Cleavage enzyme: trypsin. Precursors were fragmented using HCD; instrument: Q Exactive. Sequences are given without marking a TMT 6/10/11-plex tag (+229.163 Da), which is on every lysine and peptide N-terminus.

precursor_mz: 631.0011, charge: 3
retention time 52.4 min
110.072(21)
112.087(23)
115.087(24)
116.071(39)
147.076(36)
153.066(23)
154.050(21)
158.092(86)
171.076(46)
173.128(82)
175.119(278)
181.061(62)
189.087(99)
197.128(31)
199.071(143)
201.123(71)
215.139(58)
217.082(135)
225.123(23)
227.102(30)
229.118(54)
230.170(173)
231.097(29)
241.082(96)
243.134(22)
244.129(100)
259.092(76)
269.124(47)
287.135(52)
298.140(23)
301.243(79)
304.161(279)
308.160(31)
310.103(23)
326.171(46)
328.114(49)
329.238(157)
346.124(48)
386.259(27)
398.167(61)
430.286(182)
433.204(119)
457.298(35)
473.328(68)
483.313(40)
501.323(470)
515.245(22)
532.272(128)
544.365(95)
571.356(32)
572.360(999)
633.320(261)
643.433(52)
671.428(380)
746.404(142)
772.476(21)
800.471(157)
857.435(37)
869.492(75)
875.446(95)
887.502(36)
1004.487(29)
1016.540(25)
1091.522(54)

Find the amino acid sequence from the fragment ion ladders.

Since the precursor at m/z 631.0011 has charge 3+, its neutral mass is 1889.981 Da.

y ladder from the C-terminus, baseline water + proton = 19.018:
y1 175.119: +156.101 = R
y2 304.161: +129.042 = E
y3 433.204: +129.043 = E
y4 532.272: +99.068 = V
y5 633.320: +101.048 = T
y6 746.404: +113.084 = L/I
y7 875.446: +129.042 = E
y8 1004.487: +129.041 = E
y9 1091.522: +87.035 = S
Gap between the last y ion and the whole peptide (MH+): 799.47 = an unassigned stretch

b fragments, read from the N-terminus, starting with one proton (1.007):
b1 329.238: +328.231 = V with the terminal +229.16
b2 430.286: +101.048 = T
b3 501.323: +71.037 = A
b4 572.360: +71.037 = A
b5 671.428: +99.068 = V
b6 800.471: +129.043 = E
b7 887.502: +87.031 = S
b8 1016.540: +129.038 = E

Matched to VTAAVESEELTVEER, 1889.978 Da calc. The masses do not tell L from I, so that choice is not read from the ladders.

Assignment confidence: near certain
Marked peaks: 175.119 is y1, 304.161 is y2, 433.204 is y3, 532.272 is y4, 633.320 is y5, 746.404 is y6, 875.446 is y7, 1004.487 is y8, 1091.522 is y9, 329.238 is b1, 430.286 is b2, 501.323 is b3, 572.360 is b4, 671.428 is b5, 800.471 is b6, 887.502 is b7, 1016.540 is b8, 158.092 is y1-NH3, 287.135 is y2-NH3, 515.245 is y4-NH3, 308.160 is y5-H2O++, 857.435 is y7-H2O, 483.313 is b3-H2O, 869.492 is b7-H2O, 301.243 is a1, 473.328 is a3, 544.365 is a4, 643.433 is a5, 772.476 is a6, 173.128 is internal-TV-CO, 189.087 is internal-ES-CO, 197.128 is internal-LT-H2O, 199.071 is internal-ES-H2O, 201.123 is internal-TV, 215.139 is internal-LT, 217.082 is internal-ES, 225.123 is internal-EL-H2O, 229.118 is internal-VE, 231.097 is internal-EE-CO, 241.082 is internal-EE-H2O, 243.134 is internal-EL, 244.129 is internal-TAA, 259.092 is internal-EE, 328.114 is internal-ESE-H2O, 346.124 is internal-ESE, 112.087 is immonium R-NH3, 230.170 is cleaved tag